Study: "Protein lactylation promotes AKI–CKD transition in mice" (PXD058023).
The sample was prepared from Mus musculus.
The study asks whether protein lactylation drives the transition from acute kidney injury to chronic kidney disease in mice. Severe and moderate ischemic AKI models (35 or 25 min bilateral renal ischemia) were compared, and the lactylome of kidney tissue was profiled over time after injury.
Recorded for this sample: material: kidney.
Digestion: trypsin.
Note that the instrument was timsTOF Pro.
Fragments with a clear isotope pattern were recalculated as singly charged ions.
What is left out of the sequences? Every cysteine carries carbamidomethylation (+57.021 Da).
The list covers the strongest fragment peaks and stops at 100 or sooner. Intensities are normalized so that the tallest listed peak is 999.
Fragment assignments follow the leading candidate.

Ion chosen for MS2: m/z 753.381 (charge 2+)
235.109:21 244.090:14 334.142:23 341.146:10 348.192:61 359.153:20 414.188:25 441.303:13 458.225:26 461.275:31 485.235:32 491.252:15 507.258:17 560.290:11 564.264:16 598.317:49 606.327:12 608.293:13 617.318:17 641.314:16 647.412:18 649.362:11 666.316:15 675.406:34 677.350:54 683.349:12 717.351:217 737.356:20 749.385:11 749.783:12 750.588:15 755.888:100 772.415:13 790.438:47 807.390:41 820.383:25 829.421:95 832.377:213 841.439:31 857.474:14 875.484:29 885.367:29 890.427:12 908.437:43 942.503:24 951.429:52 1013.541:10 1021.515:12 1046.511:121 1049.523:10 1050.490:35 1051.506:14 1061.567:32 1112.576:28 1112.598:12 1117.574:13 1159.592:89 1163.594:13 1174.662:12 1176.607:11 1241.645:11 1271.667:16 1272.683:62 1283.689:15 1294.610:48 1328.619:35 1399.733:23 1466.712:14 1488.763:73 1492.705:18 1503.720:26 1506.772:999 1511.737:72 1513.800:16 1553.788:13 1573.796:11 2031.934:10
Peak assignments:
ion	m/z
b2	244.090
b5	485.235
b6	598.317
y4	608.293
y7	807.390
b9	841.439
y8-H2O	890.427
y8	908.437
y9	1021.515
b11	1112.598
y11	1163.594
b12	1241.645
ID: NEVAALTAAGK[hydroxyisobutyryl]EVM[Oxidation]
Chance of being right: 0.40